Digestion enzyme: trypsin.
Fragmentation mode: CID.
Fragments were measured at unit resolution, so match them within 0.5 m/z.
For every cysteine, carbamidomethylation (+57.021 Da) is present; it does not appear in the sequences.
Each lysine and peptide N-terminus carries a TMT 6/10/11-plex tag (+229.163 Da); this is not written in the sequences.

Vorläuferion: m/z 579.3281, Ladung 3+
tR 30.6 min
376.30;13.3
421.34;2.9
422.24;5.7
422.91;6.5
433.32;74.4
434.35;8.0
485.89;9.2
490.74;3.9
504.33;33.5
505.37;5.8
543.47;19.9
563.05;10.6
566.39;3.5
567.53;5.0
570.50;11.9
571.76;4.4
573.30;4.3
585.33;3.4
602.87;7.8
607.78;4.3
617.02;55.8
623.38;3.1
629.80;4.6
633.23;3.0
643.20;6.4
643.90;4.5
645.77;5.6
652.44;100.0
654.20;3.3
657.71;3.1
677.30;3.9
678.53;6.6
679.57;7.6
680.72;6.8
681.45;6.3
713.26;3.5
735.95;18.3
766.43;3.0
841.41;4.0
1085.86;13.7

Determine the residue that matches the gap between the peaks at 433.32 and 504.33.
Observed difference: 71.01. Matching residue: alanine (A). Residue mass: 71.04.

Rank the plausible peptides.
LLEQQEDFAGK (0.99)

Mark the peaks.
m/z 376.30: y1
m/z 433.32: y2
m/z 504.33: y3
m/z 766.43: y5
m/z 585.33: b3
m/z 841.41: b5
m/z 421.34: b5 2+
m/z 485.89: b6 2+
m/z 1085.86: b7
m/z 543.47: b7 2+
m/z 617.02: b8 2+
m/z 652.44: b9 2+
m/z 434.35: y2 iso1
m/z 505.37: y3 iso1

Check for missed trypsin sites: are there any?
Count: 0.